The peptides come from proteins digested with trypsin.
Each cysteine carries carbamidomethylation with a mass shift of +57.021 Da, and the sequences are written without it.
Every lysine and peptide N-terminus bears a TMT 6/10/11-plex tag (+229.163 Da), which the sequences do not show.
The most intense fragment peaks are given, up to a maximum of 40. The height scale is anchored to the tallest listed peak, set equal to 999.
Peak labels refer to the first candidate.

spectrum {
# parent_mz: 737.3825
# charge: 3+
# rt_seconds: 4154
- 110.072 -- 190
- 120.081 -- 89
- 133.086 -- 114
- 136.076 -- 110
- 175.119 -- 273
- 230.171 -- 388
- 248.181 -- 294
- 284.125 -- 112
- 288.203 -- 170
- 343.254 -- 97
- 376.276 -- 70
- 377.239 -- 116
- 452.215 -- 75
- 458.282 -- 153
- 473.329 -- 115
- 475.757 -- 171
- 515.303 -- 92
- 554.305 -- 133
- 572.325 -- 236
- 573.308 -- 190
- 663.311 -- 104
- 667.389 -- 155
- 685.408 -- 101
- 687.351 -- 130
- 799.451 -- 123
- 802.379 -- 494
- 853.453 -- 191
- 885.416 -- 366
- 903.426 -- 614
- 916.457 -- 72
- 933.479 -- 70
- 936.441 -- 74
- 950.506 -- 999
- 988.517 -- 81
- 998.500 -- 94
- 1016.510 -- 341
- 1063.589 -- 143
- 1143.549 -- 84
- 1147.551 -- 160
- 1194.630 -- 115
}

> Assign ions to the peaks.
y(1): 175.119
y(2): 288.203
y(4): 554.305
y(5): 667.389
y(7): 853.453
y(8): 950.506
y(8)++: 475.757
y(9): 1063.589
y(10): 1194.630
b(1): 343.254
b(2): 458.282
b(3): 573.308
b(5): 687.351
b(6): 802.379
b(7): 903.426
b(8): 1016.510
b(9): 1147.551
y(8)-NH3: 933.479
b(7)-H2O: 885.416
b(8)-H2O: 998.500
a(8): 988.517
int. PGE: 284.125
int. PGELHE: 663.311
H immonium: 110.072
tag ion: 230.171

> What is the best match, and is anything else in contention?
IDDGGDTIMLPGELHELR [99%]

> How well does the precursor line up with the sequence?
The deviation from the calculated m/z of 737.3823 is +0.2 ppm.